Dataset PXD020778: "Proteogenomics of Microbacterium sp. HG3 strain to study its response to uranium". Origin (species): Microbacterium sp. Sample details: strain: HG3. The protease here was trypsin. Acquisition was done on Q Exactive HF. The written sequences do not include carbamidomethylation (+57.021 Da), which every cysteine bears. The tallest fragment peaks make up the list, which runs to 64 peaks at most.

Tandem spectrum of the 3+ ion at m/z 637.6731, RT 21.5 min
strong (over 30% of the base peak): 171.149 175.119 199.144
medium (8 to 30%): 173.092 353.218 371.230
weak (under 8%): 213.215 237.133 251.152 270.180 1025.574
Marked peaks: 175.12: y1+; 199.14: b2+; 270.18: b3+; 371.23: b4+; 353.22: b4-H2O+; 171.15: a2+; 173.09: int AT; 237.13: int VH
Best candidate: VVATVHTATALSDAQRDR [weak]
Observed mass: 1909.997 Da